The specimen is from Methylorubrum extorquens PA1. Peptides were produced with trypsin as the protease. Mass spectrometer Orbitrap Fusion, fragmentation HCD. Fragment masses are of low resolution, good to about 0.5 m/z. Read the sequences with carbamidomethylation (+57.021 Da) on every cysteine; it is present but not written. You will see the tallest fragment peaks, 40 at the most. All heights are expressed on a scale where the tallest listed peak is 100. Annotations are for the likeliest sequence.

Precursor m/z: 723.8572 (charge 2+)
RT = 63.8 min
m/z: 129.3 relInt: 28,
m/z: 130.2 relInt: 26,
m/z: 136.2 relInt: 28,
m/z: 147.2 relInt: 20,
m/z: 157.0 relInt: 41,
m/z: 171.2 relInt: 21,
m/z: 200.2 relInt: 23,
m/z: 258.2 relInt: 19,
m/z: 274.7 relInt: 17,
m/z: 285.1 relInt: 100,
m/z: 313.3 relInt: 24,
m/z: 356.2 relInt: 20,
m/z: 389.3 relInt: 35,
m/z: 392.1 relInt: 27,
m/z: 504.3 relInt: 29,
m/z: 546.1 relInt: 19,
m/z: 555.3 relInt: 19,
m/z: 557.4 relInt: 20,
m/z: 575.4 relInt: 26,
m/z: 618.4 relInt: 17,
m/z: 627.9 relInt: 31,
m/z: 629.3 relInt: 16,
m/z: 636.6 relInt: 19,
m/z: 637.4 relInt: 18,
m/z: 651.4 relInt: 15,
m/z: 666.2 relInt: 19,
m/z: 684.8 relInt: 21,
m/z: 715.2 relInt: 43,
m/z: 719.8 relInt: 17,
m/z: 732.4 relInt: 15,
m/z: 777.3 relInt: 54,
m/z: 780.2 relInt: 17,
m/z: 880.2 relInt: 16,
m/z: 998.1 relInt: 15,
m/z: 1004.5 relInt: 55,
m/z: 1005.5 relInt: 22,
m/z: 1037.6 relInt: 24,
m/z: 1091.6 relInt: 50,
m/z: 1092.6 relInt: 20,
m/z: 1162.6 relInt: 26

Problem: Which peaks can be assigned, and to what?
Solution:
a1 or y1-18 129.3
y1 147.2
b1 157.0
y2-18 258.2
b2 285.1
b3 356.2
y3 389.3
y4 504.3
b6 557.4
y5 575.4
parent-18^2 715.2
y7 777.3
y10 1004.5
y10+i 1005.5
y11 1091.6
y11+i 1092.6
y12 1162.6

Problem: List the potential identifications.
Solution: [Carbamyl]-IQASGGLSDADIEK, highly likely, 90%

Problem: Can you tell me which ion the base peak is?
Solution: Ion b2 is the peak at m/z 285.1: the first 2 residues (IQ), charge 1+.

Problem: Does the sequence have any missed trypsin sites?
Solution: No site was missed.